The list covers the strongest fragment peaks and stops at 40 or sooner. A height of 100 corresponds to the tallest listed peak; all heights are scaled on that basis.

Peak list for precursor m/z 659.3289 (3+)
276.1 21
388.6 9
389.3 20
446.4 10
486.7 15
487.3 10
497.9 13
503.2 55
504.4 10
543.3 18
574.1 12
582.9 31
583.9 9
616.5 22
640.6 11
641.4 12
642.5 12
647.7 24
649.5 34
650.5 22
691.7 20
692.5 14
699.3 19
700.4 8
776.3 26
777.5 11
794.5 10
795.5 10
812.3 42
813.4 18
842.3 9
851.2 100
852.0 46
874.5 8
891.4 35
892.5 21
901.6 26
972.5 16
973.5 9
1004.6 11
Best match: [Carbamidomethyl]-WLNDLLC[Carbamidomethyl]LDC[Carbamidomethyl]LNITR
Confidence in the match: 0.65
Lower-ranked matches: none
Neutral mass: 1974.965 Da
Assignments: y2 276.1, y3 389.3, y7++ 446.4, b7++ 486.7, y4 503.2, y4 isotope 504.4, b8++ 543.3, y9++ 582.9, b5 699.3, b5 isotope 700.4, y6 776.3, y6 isotope 777.5, b12++ 794.5, b6 812.3, b6 isotope 813.4, b13++ 851.2, y7 891.4, y7 isotope 892.5, b14++ 901.6, b7 972.5, b7 isotope 973.5

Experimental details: The study covers Homo sapiens and Mus musculus. Experimental condition: method: CID, ion trap MS/MS peak list (MaxQuant). Enzyme used for proteolysis: trypsin. Fragment m/z values are accurate only to about 0.5.